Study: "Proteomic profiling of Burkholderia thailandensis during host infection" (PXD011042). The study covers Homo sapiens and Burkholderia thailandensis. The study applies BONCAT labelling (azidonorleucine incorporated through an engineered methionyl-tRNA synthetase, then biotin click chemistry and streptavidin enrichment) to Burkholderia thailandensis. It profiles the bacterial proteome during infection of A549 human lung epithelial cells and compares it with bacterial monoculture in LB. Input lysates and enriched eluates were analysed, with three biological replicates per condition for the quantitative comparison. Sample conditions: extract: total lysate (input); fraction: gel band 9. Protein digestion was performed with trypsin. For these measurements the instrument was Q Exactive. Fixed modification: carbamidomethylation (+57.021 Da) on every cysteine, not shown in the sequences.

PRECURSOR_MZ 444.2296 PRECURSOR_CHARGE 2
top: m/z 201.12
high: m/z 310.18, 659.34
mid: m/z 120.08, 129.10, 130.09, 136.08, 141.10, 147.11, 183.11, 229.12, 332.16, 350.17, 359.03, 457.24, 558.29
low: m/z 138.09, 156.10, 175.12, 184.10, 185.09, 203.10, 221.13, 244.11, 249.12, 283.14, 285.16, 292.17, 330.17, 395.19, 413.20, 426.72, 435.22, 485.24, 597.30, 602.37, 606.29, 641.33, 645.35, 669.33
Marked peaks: 147.11 y1, 310.18 y2, 457.24 y3, 558.29 y4, 659.34 y5, 229.12 b2, 330.17 b3, 129.10 y1-H2O, 130.09 y1-NH3, 292.17 y2-H2O, 641.33 y5-H2O, 413.20 b4-H2O, 201.12 a2, 435.22 p-H2O 2+, 185.09 internal TT-H2O, 203.10 internal TT, 221.13 internal TF-CO, 249.12 internal TF, 332.16 internal TTF-H2O, 350.17 internal TTF, 120.08 Imm-F, 136.08 Imm-Y
Peptide call: DLTTFYK (0.99)
Mods: none
Formula: C42H62N8O13
Monoisotopic mass: 886.4436 Da
Precursor mass error: +1.1 ppm
Bond coverage: 5 of 6
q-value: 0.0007
From protein: DUF2059 domain-containing protein (C7S16_1635, A0AAW9D581)
Position in protein: 143-149
Species: Burkholderia thailandensis
Measured neutral mass: 886.445 Da
Order taken from the database: D1-L2